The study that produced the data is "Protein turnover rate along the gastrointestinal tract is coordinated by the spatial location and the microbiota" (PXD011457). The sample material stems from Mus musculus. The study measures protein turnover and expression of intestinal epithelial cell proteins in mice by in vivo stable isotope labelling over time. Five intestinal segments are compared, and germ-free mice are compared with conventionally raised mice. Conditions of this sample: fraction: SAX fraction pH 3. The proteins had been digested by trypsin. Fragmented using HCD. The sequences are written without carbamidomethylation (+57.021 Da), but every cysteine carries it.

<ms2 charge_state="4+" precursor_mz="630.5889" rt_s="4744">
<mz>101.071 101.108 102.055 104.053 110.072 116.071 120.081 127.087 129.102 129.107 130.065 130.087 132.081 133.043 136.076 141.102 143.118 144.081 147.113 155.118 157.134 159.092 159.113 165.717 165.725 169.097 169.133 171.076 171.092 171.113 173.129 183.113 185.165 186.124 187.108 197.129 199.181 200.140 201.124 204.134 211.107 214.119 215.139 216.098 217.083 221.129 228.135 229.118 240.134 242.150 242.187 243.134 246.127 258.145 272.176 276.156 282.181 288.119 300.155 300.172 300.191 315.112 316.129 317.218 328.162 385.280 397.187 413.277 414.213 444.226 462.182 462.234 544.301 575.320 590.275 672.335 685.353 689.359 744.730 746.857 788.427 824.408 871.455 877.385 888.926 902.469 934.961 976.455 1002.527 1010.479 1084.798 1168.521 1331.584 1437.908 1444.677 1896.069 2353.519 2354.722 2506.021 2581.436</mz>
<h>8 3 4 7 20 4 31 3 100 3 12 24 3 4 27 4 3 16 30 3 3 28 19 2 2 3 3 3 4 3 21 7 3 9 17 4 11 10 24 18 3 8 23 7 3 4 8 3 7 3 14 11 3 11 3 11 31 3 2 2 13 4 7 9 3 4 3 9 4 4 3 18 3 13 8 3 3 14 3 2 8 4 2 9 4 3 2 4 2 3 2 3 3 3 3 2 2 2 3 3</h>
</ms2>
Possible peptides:
1) VSIIKPGCFKTDAVTNVNLWEK, probability 99%
Formula: C114H183N29O33S
Precursor error: +0.4 ppm
Observed mass: 2518.326 Da
Stretches of unproven order: V1-S2, K5-T15
Labelled peaks:
ion	m/z
imm K	101.108
imm E	102.055
imm F	120.081
y1-H2O	129.102
y1-NH3	130.087
imm C(cam)	133.043
y1	147.113
imm W	159.092
a2	159.113
b2-H2O	169.097
b2	187.108
y2-H2O	258.145
y2	276.156
b3-H2O	282.181
internal TDA	288.119
b3	300.191
internal PGC	315.112
internal NVN	328.162
a4	385.280
b4	413.277
internal NLW	414.213
y3-H2O	444.226
internal PGCF	462.182
y3	462.234
y4	575.320
internal PGCFK	590.275
y5-NH3	672.335
y5	689.359
y6	788.427
y7	902.469